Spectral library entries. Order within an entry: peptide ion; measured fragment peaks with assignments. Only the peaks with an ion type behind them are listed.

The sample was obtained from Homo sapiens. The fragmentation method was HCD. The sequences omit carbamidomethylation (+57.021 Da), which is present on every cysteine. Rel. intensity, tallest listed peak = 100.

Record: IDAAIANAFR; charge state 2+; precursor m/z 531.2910
948.490=51 <y9>,
931.467=3 <y9-NH3>,
930.482=1 <y9-H2O>,
833.463=70 <y8>,
816.439=2 <y8-NH3>,
762.426=42 <y7>,
745.400=1 <y7-NH3>,
691.389=76 <y6>,
674.366=3 <y6-NH3>,
578.305=100 <y5>,
561.279=6 <y5-NH3>,
507.268=23 <y4>,
490.240=5 <y4-NH3>,
484.279=1 <b5>,
456.282=2 <a5>,
404.193=1 <internal-ANAF>,
393.224=5 <y3>,
376.198=5 <y3-NH3>,
371.193=20 <b4>,
370.207=2 <internal-AIAN>,
353.182=5 <b4-H2O>,
343.198=7 <a4>,
333.156=2 <internal-NAF>,
327.203=1 <internal-AAIA>,
322.187=5 <y2>,
305.161=7 <y2-NH3>,
300.156=44 <b3>,
299.171=2 <internal-IAN>,
282.145=2 <b3-H2O>,
272.159=2 <a3>,
258.109=19 <internal-DAA>,
257.125=5 <internal-ANA>,
256.165=5 <internal-AAI>,
229.118=61 <b2>,
219.113=1 <internal-AF>,
201.124=21 <a2>,
191.118=1 <internal-AF-CO>,
187.071=7 <internal-DA>,
186.087=3 <internal-AN>,
185.129=5 <internal-AI>,
175.119=13 <y1>,
159.077=3 <internal-DA-CO>,
158.093=4 <y1-NH3>,
157.134=7 <internal-AI-CO>,
143.082=2 <internal-AA>,
120.081=3 <immonium F>,
115.087=2 <internal-AA-CO>
Confidence: confident

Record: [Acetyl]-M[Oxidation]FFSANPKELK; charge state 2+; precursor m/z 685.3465
1180.638=35 <y10>,
1110.497=7 <b9>,
1033.576=23 <y9>,
886.505=42 <y8>,
799.477=6 <y7>,
728.434=9 <y6>,
653.348=100 <parent-CH4SO(2+)>,
614.390=26 <y5>,
590.823=66 <y10(2+)>,
517.286=7 <y9(2+)>,
484.193=8 <b3>,
456.196=8 <a3>,
337.122=36 <b2>,
260.197=23 <y2>,
190.054=64 <b1>,
147.112=8 <y1>,
130.087=3 <y1-NH3>,
129.102=7 <y1-H2O>,
120.081=6 <immonium F>
Confidence: confident